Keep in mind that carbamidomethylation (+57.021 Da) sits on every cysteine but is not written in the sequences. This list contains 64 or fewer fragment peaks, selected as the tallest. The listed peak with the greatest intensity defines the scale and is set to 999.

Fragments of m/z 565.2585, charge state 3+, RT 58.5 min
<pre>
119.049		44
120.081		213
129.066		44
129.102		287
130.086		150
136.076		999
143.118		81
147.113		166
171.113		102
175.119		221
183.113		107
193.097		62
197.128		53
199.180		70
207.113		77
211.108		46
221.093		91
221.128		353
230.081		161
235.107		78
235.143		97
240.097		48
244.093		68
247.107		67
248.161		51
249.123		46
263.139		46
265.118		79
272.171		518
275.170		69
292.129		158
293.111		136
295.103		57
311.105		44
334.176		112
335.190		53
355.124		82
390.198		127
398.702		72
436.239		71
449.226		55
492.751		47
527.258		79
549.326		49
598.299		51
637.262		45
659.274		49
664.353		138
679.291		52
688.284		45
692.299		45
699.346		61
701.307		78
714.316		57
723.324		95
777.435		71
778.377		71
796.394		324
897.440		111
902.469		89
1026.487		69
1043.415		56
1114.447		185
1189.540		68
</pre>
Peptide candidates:
1. TFTTQETITNAETAK + a calcium ion in place of two protons (+37.947 Da) (site open)	25%
Peak identities: 120.081 imm. F, 129.102 y1-H2O, 130.086 y1-NH3, 147.113 y1, 221.128 a2, 249.123 b2, 714.316 y13-H2O++, 723.324 y13++

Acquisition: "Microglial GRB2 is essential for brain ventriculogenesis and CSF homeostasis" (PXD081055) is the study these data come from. In terms of species, the sample is from Mus musculus. Sample details: material: whole brain; genotype: wild type (Grb2 fl/fl control). Protein digestion was performed with trypsin. Mass spectrometer: Q Exactive Plus. Fragmentation method: HCD.